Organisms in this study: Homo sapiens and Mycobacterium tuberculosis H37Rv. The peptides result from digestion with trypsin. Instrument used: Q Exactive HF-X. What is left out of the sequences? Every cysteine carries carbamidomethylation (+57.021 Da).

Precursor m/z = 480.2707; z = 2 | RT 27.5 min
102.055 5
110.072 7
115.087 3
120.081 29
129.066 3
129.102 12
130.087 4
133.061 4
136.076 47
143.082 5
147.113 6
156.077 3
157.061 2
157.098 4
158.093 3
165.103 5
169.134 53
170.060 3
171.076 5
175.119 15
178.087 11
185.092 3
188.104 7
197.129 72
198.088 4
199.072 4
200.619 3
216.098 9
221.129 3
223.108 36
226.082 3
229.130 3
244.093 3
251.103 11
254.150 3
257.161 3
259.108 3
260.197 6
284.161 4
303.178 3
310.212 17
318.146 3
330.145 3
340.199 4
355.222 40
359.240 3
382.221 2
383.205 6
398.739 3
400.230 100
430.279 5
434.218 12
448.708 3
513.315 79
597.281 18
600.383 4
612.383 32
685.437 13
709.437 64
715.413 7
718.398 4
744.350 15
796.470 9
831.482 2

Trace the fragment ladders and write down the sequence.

From precursor m/z 480.2707 and charge 2+, the neutral mass comes to 958.527 Da.

The y-ion series, read from the C-terminus, with a start of 19.018 (water plus a proton):
y1 175.119: +156.101 = R
y? 303.178: +128.059 = maybe Q, or A + G; order not shown
y? 400.230: +97.052 = P
y? 513.315: +113.085 = L/I
y? 612.383: +99.068 = V
y? 709.437: +97.054 = P
y? 796.470: +87.033 = S
Step from the final y ion to the whole peptide (MH+): 163.06 = Y

That gives YSPVLP<128.059>R; these steps do not settle the rest. Read L as L or I.

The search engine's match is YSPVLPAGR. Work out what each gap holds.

AG weighs 128.059, for the gap of 128.059.
Calculated mass 958.524 Da; observed 958.527 Da.

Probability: 99%
Interpreted peaks:
y1 +R 175.119
y3 +AG 303.178
y4 +P 400.230
y4²⁺ 200.619
y5 +L 513.315
y5²⁺ 257.161
y6 +V 612.383
y7 +P 709.437
y7²⁺ 355.222
y8 +S 796.470
y8²⁺ 398.739
b2 +YS 251.103
y1-NH3 158.093
y4-H2O 382.221
y4-NH3 383.205
b3-H2O 330.145
a2 223.108
int AG 129.066
int SP-CO 157.098
int PV-CO 169.134
int SP 185.092
int PV 197.129
int SPV 284.161
int PVL 310.212
immonium Y 136.076